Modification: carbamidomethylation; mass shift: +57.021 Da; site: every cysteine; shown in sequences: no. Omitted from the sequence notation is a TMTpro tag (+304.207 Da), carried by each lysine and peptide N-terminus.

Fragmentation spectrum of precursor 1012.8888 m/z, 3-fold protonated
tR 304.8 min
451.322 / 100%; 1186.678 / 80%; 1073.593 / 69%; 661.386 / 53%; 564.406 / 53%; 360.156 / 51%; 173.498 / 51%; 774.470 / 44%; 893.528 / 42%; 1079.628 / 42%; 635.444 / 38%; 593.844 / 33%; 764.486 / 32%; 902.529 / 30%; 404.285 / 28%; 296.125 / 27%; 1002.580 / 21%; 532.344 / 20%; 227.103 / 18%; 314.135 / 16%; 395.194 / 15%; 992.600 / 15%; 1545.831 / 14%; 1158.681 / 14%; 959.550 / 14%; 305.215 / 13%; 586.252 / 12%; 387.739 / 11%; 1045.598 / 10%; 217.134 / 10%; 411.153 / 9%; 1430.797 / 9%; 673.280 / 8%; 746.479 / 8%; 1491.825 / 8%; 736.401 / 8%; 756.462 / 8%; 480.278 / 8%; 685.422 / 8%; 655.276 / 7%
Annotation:
451.32 y1 +K
564.41 y2 +L
635.44 y3 +A
764.49 y4 +E
893.53 y5 +E
992.60 y6 +V
1079.63 y7 +S
1491.83 y11
404.29 b1 +V
532.34 b2 +Q
661.39 b3 +E
774.47 b4 +L
902.53 b5 +Q
959.55 b6 +G
1073.59 b7 +N
1186.68 b8 +L
1430.80 b10 +PF
1545.83 b11 +D
746.48 y4-18
756.46 b4-18
1045.60 a7
1158.68 a8
227.10 PE internal
296.13 PES-18 internal
314.14 PES internal
360.16 PFD internal
586.25 PFDPE internal
673.28 PFDPES internal
305.22 whole tag
Candidate peptides:
* VQELQGNLPFDPESVSVEEALK	firm
PTMs: only the fixed ones
Calculated mass: 3035.6312 Da
Precursor error: +4.4 ppm
Cleavages seen: 17 of 21
Protein: Elongator complex protein 1 (Elp1, Q7TT37)
Residues: 859-880
Taxon: Mus musculus

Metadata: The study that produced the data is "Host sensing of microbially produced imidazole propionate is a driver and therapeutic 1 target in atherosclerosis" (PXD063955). Taxonomy: Mus musculus. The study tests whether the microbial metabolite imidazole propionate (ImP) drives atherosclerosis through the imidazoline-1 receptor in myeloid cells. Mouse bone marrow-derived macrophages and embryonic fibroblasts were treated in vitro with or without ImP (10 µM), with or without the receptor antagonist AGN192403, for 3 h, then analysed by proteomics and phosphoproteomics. The protein sample was treated with trypsin for digestion. Setup: Orbitrap Fusion, HCD.